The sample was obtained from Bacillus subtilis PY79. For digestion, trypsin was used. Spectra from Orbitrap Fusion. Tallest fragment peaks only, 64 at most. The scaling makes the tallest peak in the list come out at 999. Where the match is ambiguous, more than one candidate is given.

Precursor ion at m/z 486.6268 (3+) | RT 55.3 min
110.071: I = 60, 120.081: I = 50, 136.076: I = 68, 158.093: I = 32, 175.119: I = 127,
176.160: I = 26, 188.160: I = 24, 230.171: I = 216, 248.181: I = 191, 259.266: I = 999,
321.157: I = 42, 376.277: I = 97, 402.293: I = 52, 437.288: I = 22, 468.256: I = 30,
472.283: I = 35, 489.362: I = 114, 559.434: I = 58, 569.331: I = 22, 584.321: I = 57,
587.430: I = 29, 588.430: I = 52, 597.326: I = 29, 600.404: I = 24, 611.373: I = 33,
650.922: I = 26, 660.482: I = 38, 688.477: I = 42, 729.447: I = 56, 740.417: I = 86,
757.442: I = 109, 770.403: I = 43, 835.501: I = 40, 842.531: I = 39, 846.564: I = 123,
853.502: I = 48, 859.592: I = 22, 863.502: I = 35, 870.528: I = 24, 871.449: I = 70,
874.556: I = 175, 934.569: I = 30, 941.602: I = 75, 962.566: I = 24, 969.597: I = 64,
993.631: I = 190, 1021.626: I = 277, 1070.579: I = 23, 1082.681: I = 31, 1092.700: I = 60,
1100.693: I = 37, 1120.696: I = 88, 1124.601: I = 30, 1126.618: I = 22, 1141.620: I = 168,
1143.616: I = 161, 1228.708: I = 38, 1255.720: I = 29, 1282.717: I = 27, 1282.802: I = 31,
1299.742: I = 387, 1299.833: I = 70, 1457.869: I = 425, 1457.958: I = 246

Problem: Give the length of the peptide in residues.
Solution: 7 residues long.

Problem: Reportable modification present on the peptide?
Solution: Yes. On the peptide: a TMT 6/10/11-plex tag on the N-terminus and a TMT 6/10/11-plex tag on K1.

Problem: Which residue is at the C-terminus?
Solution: The residue is arginine (R).

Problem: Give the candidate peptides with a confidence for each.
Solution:
  [TMT6plex]-K[TMT6plex]TWFVYR	99%

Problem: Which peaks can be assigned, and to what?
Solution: 120.081 -> F immonium, 136.076 -> Y immonium, 158.093 -> y1-NH3+, 175.119 -> y1+, 230.171 -> tag ion, 321.157 -> y2-NH3+, 559.434 -> a1+, 584.321 -> y4+, 587.430 -> b1+, 660.482 -> a2+, 688.477 -> b2+, 770.403 -> y5+, 846.564 -> a3+, 871.449 -> y6+, 874.556 -> b3+, 993.631 -> a4+, 1021.626 -> b4+, 1092.700 -> a5+, 1120.696 -> b5+, 1457.869 -> precursor+

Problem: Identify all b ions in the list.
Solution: b1, b2, b3, b4 and b5.

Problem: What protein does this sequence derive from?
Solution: Putative teichuronic acid biosynthesis glycosyltransferase TuaG (tuaG, O32268), residues 220 to 226.

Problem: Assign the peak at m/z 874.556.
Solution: m/z 874.556 = b3+; the first 3 residues (KTW), charge 1+.